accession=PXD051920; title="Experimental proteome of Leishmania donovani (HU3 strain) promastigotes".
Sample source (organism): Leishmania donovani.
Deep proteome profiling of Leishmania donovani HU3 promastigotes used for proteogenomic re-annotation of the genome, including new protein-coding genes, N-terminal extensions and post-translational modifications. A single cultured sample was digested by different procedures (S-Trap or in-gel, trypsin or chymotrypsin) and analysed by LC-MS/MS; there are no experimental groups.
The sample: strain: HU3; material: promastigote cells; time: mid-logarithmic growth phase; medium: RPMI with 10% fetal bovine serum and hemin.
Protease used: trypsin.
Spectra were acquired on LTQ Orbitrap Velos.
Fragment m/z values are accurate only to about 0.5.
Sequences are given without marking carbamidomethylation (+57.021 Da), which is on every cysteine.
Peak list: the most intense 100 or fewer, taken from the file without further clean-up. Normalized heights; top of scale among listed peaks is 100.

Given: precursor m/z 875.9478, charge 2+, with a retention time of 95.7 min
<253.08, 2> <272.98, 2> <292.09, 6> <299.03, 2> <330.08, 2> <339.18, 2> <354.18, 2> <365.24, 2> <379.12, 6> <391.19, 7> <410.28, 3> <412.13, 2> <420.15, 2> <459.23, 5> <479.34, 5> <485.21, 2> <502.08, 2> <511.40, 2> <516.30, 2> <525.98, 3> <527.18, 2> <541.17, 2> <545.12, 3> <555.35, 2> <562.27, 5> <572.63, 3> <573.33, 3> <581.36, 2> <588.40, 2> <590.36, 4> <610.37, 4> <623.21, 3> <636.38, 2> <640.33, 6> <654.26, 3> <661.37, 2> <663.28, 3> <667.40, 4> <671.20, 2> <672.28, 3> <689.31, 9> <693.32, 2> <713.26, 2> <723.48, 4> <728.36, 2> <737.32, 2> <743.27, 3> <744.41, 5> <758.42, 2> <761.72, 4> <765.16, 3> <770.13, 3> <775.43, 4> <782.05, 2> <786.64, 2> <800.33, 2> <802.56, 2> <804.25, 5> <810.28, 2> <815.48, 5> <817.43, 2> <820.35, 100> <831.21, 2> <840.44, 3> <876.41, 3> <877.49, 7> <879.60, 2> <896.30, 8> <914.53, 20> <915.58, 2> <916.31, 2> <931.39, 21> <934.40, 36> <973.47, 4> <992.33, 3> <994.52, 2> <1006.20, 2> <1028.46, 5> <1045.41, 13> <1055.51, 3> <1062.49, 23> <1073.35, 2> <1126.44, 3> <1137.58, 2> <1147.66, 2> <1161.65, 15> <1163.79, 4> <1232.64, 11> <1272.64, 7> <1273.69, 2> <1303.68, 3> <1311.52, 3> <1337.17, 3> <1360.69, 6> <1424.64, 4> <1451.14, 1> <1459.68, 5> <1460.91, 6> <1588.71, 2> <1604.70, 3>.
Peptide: YQVQAVQNPPFSSSAK, confident, 99%
Modifications: none | Elemental formula: C78H119N21O25 | Error: +7.1 ppm | Matched intensity: 62% | Precursor neutral mass: 1749.881 Da
Fragment annotation: 820.35 is y8, 934.40 is y9, 1062.49 is y10, 931.39 is b8, 914.53 is b8-NH3, 1161.65 is y11, 1045.41 is y10-NH3, 1232.64 is y12, 689.31 is b6, 1272.64 is b11, 391.19 is b3, 292.09 is b2, 1360.69 is y13, 1028.46 is b9, 1459.68 is y14, 562.27 is a5, 479.34 is y5, 723.48 is y7, 590.36 is b5, 672.28 is b6-NH3, 1604.70 is b15, 573.33 is b5-NH3, 817.43 is b7, 800.33 is b7-NH3, 581.36 is y11^2+, 915.58 is b8-NH3 iso1, 661.37 is a6, 1273.69 is b11 iso1